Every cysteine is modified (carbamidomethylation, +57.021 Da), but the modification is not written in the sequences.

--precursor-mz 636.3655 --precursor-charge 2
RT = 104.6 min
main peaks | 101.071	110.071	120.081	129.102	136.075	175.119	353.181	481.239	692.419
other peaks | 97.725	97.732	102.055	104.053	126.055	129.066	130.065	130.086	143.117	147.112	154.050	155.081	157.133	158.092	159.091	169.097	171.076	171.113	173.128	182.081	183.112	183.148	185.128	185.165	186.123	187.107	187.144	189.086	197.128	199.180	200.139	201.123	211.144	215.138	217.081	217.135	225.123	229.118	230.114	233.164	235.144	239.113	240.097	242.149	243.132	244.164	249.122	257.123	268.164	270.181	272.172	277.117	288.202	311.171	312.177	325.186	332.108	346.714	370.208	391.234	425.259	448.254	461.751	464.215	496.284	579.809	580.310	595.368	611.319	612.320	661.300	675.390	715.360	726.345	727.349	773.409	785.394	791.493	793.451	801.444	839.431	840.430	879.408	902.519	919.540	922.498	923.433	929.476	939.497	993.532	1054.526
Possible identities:
1. [-17.0265]-QLQQVPGLLHR [0.99]
Chemical formula: C57H94N18O15; Explained intensity: 38%; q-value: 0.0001; Source protein: Tubulin--tyrosine ligase-like protein 12 (Ttll12, Q3UDE2); Measured neutral mass: 1270.716 Da; Stretches of unproven order: Q1-L2, G7-L8
Fragment ions: 692.419: y6; 353.181: b3; 175.119: y1; 481.239: b4; 110.071: imm(H); 101.071: imm(Q); 370.208: internal LQQ; 197.128: a2; 791.493: y7; 225.123: b2; 580.310: b5; 346.714: y6²⁺; 919.540: y8; 675.390: y6-NH3; 425.259: y3; 595.368: y5; 464.215: b4-NH3; 325.186: a3; 312.177: y2; 158.092: y1-NH3; 902.519: y8-NH3; 268.164: internal PGL

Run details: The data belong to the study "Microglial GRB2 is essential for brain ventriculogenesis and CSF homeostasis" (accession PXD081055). The sample material stems from Mus musculus. The study asks how loss of the adaptor protein GRB2 in microglia affects brain development and cerebrospinal fluid homeostasis. Whole brains from control (Grb2 fl/fl) mice and hydrocephalic mice with microglia-specific Grb2 deletion (Cx3cr1-Cre Grb2 fl/fl) were compared by label-free proteomics. The sample: material: whole brain; genotype: wild type (Grb2 fl/fl control). Proteins were cut into peptides with trypsin. Fragmentation: HCD; instrument: Q Exactive Plus.